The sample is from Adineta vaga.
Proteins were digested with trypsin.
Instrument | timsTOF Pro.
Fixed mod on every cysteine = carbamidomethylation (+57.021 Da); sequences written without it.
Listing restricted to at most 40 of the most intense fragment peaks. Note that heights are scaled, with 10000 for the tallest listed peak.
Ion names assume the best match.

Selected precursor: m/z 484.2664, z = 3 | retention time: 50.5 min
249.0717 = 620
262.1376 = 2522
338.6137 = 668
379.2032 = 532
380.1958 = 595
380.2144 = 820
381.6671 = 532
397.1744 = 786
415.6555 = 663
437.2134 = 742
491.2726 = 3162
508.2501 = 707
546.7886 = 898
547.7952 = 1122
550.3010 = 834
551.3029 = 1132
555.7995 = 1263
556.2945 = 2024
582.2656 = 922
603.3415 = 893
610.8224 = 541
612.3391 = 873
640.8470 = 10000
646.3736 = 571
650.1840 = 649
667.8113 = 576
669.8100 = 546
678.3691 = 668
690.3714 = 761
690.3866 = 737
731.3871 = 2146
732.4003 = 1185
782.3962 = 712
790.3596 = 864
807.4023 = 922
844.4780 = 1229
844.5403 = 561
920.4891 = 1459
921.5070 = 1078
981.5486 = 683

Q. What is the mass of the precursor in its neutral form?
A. In daltons, 1449.777, from (m/z − 1.00728) × 3.

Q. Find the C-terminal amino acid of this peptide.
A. That is lysine (K).

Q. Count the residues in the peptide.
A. Residue count: 13.

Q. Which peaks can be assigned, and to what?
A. 262.1376 -> y2 +DK, 603.3415 -> y5 +ELV, 731.3871 -> y6 +Q, 844.4780 -> y7 +I, 981.5486 -> y8 +H, 491.2726 -> y8++, 555.7995 -> y9++ +E, 690.3866 -> y12++ +IGV, 546.7886 -> y9-H2O++, 380.1958 -> internal EHI

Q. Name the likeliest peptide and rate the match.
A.
#1 AIGVEHIQELVDK (99%)

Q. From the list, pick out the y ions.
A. y2, y5, y6, y7, y8, y9 and y12.